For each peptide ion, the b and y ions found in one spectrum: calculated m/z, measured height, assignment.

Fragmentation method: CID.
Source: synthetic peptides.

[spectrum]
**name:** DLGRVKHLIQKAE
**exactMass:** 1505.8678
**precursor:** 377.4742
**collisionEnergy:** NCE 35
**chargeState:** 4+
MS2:
148.060/4 <y1>
174.100/1 <y3^2>
219.098/2 <y2>
221.624/1 <b4^2>
229.118/13 <b2>
238.129/1 <y4^2>
269.493/1 <b7^3>
280.164/1 <y7^3>
307.187/8 <b8^3>
335.206/1 <b6^2>
347.193/7 <y3>
355.885/2 <y9^3>
387.568/1 <b10^3>
407.919/3 <y10^3>
430.266/2 <b11^3>
442.241/5 <b4>
453.945/25 <b12^3>
460.277/100 <b8^2>
464.621/40 <y12^3>
475.251/54 <y4>
483.790/1 <y8^2>
516.819/2 <b9^2>
533.324/2 <y9^2>
541.309/1 <b5>
580.849/1 <b10^2>
588.335/8 <y5>
639.886/1 <y11^2>
644.896/1 <b11^2>
669.404/2 <b6>
696.428/1 <y12^2>
701.419/3 <y6>
806.463/1 <b7>
838.478/1 <y7>
1032.631/1 <b9>

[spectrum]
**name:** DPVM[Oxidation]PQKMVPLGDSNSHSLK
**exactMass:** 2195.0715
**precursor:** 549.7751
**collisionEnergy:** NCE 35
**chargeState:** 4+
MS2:
162.101/1 <y4^3>
174.118/1 <y3^2>
191.111/1 <y5^3>
213.087/2 <b2>
229.126/4 <y6^3>
258.136/1 <y7^3>
260.197/1 <y2>
286.164/2 <y5^2>
296.479/1 <y8^3>
312.155/3 <b3>
315.486/1 <y9^3>
343.185/2 <y6^2>
347.229/2 <y3>
353.181/1 <y10^3>
385.532/19 <y11^3>
386.701/7 <y7^2>
406.702/3 <b7^2>
444.215/4 <y8^2>
459.191/8 <b4>
462.234/2 <y13^3>
472.222/10 <b8^2>
472.725/12 <y9^2>
484.288/8 <y4>
521.757/43 <b9^2>
529.267/11 <y10^2>
556.244/2 <b5>
570.283/7 <b10^2>
571.320/4 <y5>
577.794/100 <y11^2>
579.970/16 <y16^3>
617.291/3 <b17^3>
627.328/9 <y12^2>
628.982/8 <y17^3>
646.301/4 <b18^3>
655.336/6 <b12^2>
662.005/32 <y18^3>
684.302/6 <b6>
685.363/4 <y6>
692.848/3 <y13^2>
694.355/9 <y19^3>
712.849/2 <b13^2>
756.365/1 <b14^2>
756.896/3 <y14^2>
772.395/3 <y7>
812.397/2 <b7>
813.387/2 <b15^2>
869.451/4 <y16^2>
887.422/3 <y8>
925.432/1 <b17^2>
943.438/3 <b8>
944.443/6 <y9>
992.503/1 <y18^2>
1025.490/1 <b19^2>
1042.506/3 <b9>
1057.527/1 <y10>
1139.559/1 <b10>
1154.580/1 <y11>
1384.689/1 <y13>

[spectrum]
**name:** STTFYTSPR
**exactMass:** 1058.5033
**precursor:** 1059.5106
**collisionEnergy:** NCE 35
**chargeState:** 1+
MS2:
359.204/2 <y3>
437.203/10 <b4>
460.251/26 <y4>
600.266/27 <b5>
623.315/31 <y5>
701.314/23 <b6>
770.383/100 <y6>
788.346/20 <b7>
871.431/33 <y7>
885.399/22 <b8>
972.479/18 <y8>

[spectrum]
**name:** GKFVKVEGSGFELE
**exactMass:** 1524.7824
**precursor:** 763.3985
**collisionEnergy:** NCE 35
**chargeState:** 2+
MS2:
261.145/5 <y2>
333.192/4 <b3>
390.187/3 <y3>
394.737/1 <b7^2>
423.248/1 <b8^2>
432.261/21 <b4>
495.274/1 <b10^2>
537.255/2 <y4>
560.355/11 <b5>
568.809/4 <b11^2>
594.277/2 <y5>
597.306/1 <y11^2>
633.330/28 <b12^2>
659.424/23 <b6>
670.840/3 <y12^2>
681.309/22 <y6>
689.872/100 <b13^2>
734.888/1 <y13^2>
738.330/21 <y7>
788.466/29 <b7>
845.488/9 <b8>
867.373/15 <y8>
932.520/12 <b9>
966.441/12 <y9>
989.541/6 <b10>
1094.536/20 <y10>
1136.610/17 <b11>
1193.605/14 <y11>
1265.652/23 <b12>
1340.673/17 <y12>
1378.737/2 <b13>

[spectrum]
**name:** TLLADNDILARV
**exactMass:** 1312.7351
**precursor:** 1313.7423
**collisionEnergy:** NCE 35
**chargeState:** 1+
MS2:
399.260/1 <b4>
458.309/3 <y4>
514.287/1 <b5>
571.393/46 <y5>
628.330/1 <b6>
686.420/6 <y6>
743.357/3 <b7>
800.462/100 <y7>
856.441/1 <b8>
915.489/6 <y8>
969.525/2 <b9>
986.527/4 <y9>
1040.562/1 <b10>
1099.611/6 <y10>
1196.663/22 <b11>
1212.695/2 <y11>

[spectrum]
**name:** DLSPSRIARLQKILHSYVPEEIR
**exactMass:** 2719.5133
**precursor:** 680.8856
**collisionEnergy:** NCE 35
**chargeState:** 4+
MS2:
209.126/1 <y3^2>
229.118/1 <b2>
288.203/18 <y2>
316.150/1 <b3>
322.174/10 <y5^2>
332.858/1 <b9^3>
370.552/1 <b10^3>
371.708/2 <y6^2>
377.193/1 <y9^3>
385.214/1 <b7^2>
413.203/1 <b4>
413.239/1 <b11^3>
414.887/1 <y10^3>
417.246/4 <y3>
452.582/1 <y11^3>
453.240/1 <y7^2>
455.937/1 <b12^3>
493.632/1 <b13^3>
495.280/1 <y12^3>
496.756/1 <y8^2>
498.783/2 <b9^2>
500.235/1 <b5>
531.326/1 <b14^3>
546.288/4 <y4>
555.325/1 <b10^2>
565.285/5 <y9^2>
577.013/17 <b15^3>
606.023/23 <b16^3>
619.354/6 <b11^2>
621.828/4 <y10^2>
627.695/3 <y15^3>
643.341/100 <y5>
651.374/11 <y16^3>
660.378/26 <b17^3>
678.370/1 <y11^2>
683.402/1 <b12^2>
689.069/2 <y17^3>
725.751/4 <b19^3>
739.944/5 <b13^2>
741.102/3 <y18^3>
742.409/19 <y6>
742.417/19 <y12^2>
768.766/5 <b20^3>
769.420/6 <b7>
770.113/4 <y19^3>
796.486/14 <b14^2>
802.464/4 <y20^3>
806.446/27 <y13^2>
811.780/39 <b21^3>
831.475/4 <y21^3>
840.457/3 <b8>
862.988/2 <y14^2>
865.015/23 <b15^2>
905.473/14 <y7>
908.531/4 <b16^2>
976.557/3 <y16^2>
990.063/2 <b17^2>
992.505/13 <y8>
996.559/1 <b9>
1039.597/20 <b18^2>
1109.643/1 <b10>
1129.564/1 <y9>
1152.645/1 <b20^2>
1154.666/1 <y19^2>
1217.166/1 <b21^2>
1237.701/1 <b11>
1242.648/1 <y10>
1246.708/1 <y21^2>
1273.708/1 <b22^2>
1365.796/1 <b12>

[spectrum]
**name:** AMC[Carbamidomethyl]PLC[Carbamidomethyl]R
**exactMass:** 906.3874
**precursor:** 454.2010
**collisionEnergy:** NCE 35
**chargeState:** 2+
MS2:
175.119/11 <y1>
203.085/10 <b2>
273.147/1 <y4^2>
335.150/5 <y2>
353.162/100 <y5^2>
363.116/46 <b3>
418.682/5 <y6^2>
448.234/2 <y3>
460.168/1 <b4>
545.286/70 <y4>
573.252/2 <b5>
705.317/49 <y5>
733.283/3 <b6>
836.358/1 <y6>

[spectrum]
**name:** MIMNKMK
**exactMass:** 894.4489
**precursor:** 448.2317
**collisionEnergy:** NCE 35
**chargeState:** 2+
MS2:
147.113/3 <y1>
245.132/24 <b2>
278.153/3 <y2>
326.169/4 <y5^2>
375.179/1 <b6^2>
376.172/2 <b3>
382.712/10 <y6^2>
406.248/3 <y3>
490.215/1 <b4>
520.291/12 <y4>
618.310/4 <b5>
651.332/100 <y5>
749.351/9 <b6>
764.416/14 <y6>

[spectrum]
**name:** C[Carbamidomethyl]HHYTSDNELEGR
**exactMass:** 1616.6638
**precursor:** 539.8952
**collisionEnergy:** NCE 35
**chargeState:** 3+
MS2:
175.119/11 <y1>
181.095/5 <y3^2>
218.082/1 <b3^2>
232.140/89 <y2>
298.097/2 <b2>
302.158/16 <y5^2>
350.137/17 <b5^2>
361.183/53 <y3>
393.653/6 <b6^2>
416.693/8 <y7^2>
435.156/9 <b3>
460.209/46 <y8^2>
474.267/96 <y4>
510.733/22 <y9^2>
572.709/15 <b9^2>
592.265/24 <y10^2>
598.219/20 <b4>
603.310/36 <y5>
629.251/11 <b10^2>
660.794/37 <y11^2>
693.773/100 <b11^2>
699.267/20 <b5>
717.353/42 <y6>
722.283/11 <b12^2>
729.324/2 <y12^2>
786.299/2 <b6>
832.380/11 <y7>
901.326/19 <b7>
919.412/16 <y8>
1020.459/1 <y9>
1144.411/1 <b9>

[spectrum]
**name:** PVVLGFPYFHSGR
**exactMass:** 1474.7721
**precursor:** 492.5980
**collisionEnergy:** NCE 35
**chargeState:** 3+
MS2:
175.119/1 <y1>
197.128/21 <b2>
228.619/1 <y4^2>
232.140/1 <y2>
296.197/19 <b3>
302.154/3 <y5^2>
319.172/4 <y3>
383.685/1 <y6^2>
409.281/11 <b4>
432.212/35 <y7^2>
456.231/8 <y4>
466.302/3 <b5>
505.746/11 <y8^2>
534.257/59 <y9^2>
579.311/2 <b10^2>
590.799/60 <y10^2>
603.300/6 <y5>
613.371/7 <b6>
622.827/1 <b11^2>
640.333/100 <y11^2>
689.867/11 <y12^2>
710.424/1 <b7>
766.363/2 <y6>
863.416/17 <y7>
873.487/2 <b8>
1010.484/1 <y8>
1020.555/1 <b9>
1067.506/2 <y9>
1180.590/1 <y10>

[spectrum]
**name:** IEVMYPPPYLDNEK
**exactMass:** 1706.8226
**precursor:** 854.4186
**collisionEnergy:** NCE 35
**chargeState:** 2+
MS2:
243.134/1 <b2>
276.155/1 <y2>
342.202/4 <b3>
390.198/1 <y3>
473.243/3 <b4>
488.243/1 <y8^2>
505.225/8 <y4>
536.769/7 <y9^2>
618.301/6 <y10^2>
618.309/6 <y5>
636.306/27 <b5>
683.821/1 <y11^2>
733.355/6 <y12^2>
733.359/6 <b6>
781.373/1 <y6>
797.877/1 <y13^2>
830.412/1 <b7>
878.425/1 <y7>
927.464/1 <b8>
975.478/6 <y8>
1072.531/100 <y9>
1090.528/1 <b9>
1203.612/1 <b10>
1235.594/10 <y10>
1318.639/1 <b11>
1366.635/3 <y11>
1432.682/1 <b12>
1465.703/1 <y12>
1594.746/1 <y13>

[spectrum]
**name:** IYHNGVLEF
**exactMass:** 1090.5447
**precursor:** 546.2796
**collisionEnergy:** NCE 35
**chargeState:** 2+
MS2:
166.086/26 <y1>
277.155/50 <b2>
293.143/1 <b5^2>
295.129/13 <y2>
342.677/1 <b6^2>
399.219/9 <b7^2>
408.206/20 <y7^2>
408.213/20 <y3>
414.214/10 <b3>
463.740/100 <b8^2>
489.738/7 <y8^2>
507.281/2 <y4>
528.257/22 <b4>
564.303/1 <y5>
585.278/2 <b5>
678.346/5 <y6>
684.346/48 <b6>
797.430/81 <b7>
815.405/5 <y7>
926.473/92 <b8>
978.468/2 <y8>

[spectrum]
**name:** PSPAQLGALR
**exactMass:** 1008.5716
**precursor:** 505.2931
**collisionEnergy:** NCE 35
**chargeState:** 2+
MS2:
175.119/1 <y1>
185.092/9 <b2>
265.176/1 <y5^2>
282.145/1 <b3>
288.203/1 <y2>
329.206/1 <y6^2>
353.182/1 <b4>
359.240/1 <y3>
364.724/1 <y7^2>
413.251/100 <y8^2>
416.262/9 <y4>
456.767/11 <y9^2>
481.241/2 <b5>
529.346/6 <y5>
594.325/4 <b6>
651.346/1 <b7>
657.404/7 <y6>
722.383/1 <b8>
728.441/3 <y7>
825.494/43 <y8>
835.467/1 <b9>
912.526/4 <y9>